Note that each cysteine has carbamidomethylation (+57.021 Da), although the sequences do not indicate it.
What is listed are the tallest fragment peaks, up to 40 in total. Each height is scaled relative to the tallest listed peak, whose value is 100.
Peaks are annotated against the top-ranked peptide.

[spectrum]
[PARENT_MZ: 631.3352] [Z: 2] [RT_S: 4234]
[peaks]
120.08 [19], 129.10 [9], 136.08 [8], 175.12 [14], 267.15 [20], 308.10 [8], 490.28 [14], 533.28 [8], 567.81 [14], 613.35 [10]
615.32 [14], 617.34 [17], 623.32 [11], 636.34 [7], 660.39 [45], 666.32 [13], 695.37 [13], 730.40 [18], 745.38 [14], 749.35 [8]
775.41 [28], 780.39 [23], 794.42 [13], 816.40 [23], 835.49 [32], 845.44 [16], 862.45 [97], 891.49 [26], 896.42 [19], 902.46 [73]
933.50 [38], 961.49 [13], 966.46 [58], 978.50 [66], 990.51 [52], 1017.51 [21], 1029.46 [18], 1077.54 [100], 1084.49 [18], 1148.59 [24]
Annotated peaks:
175.12  y1
490.28  y4
660.39  y6
775.41  y7
862.45  y8
990.51  y10
1077.54  y11
1148.59  y12
Sequence: LASGASDGLMIAR (confident, 99%)
Modifications: none; Molecular formula: C52H92N16O18S; Precursor error: +4.9 ppm; Backbone bonds with an ion: 8 of 12; Taxon: Toxoplasma gondii

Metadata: Organisms in this study: Homo sapiens and Toxoplasma gondii RH. Sample details: strain: RH AP2XII-1 mAID / AP2XI-2 mAID; material: infected human foreskin fibroblast cells; genotype: AP2XII-1 and AP2XI-2 conditional double knockdown (auxin-inducible degron); treatment: indole-3-acetic acid (AP2 depletion); time: 48 h; medium: DMEM with 10% fetal bovine serum. Enzyme: trypsin. Run on Q Exactive HF.